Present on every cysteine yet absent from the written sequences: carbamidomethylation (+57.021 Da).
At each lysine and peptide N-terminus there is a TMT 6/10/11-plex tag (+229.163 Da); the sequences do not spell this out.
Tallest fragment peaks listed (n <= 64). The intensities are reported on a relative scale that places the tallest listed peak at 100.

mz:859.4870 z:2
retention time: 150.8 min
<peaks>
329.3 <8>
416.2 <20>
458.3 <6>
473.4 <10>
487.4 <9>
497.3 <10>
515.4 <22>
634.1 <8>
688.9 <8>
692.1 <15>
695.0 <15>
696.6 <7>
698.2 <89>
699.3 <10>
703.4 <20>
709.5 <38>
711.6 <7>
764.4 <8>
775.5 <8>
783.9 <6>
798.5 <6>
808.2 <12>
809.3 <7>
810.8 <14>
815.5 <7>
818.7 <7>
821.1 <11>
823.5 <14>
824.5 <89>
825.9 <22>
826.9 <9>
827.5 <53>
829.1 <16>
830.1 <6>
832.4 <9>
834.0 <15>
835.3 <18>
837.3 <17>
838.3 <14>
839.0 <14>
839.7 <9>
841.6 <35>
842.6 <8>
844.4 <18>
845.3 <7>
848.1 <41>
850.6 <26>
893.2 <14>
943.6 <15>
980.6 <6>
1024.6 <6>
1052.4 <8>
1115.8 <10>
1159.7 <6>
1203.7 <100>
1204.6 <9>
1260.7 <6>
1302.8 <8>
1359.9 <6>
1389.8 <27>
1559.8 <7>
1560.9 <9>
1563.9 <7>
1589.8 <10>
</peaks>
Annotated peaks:
* 943.6 = y9
* 1203.7 = y11 +PY
* 1302.8 = y12 +V
* 1389.8 = y13 +S
* 329.3 = b1 +V
* 416.2 = b2 +S
* 515.4 = b3 +V
* 775.5 = b5 +PY
* 1159.7 = b9
* 1359.9 = b11 +LS
* 497.3 = b3-H2O
* 487.4 = a3
* 850.6 = prec-H2O++
* 1204.6 = y11 isotope
Candidates:
1. VSVPYPSSLLSPSR, 90%
Molecular formula: C75[13C]4H129N18[15N]O23
Monoisotopic mass: 1716.9613 Da
Explained intensity: 25%
Bond coverage: 6 of 13
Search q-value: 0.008
Protein match: Peroxynitrite isomerase THAP4 (THAP4, Q8WY91)
Species: Homo sapiens
Residues whose order the peaks leave open: P4-Y5, P6-L9, L10-S11, P12-R14

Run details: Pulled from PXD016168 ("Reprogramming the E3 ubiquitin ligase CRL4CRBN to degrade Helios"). The analysed material came from Homo sapiens. Experimental condition: run type: fraction series; strain: Jurkat; material: cells; health: T-cell acute lymphoblastic leukemia cell line; time: 4 hours; tmt channels: vehicle (DMSO) x3, ALV1 1 µM, ALV2 1 µM; fraction: 21. Protease: trypsin. Instrument and fragmentation method: Orbitrap Fusion Lumos, CID. Fragment masses are of low resolution, good to about 0.5 m/z.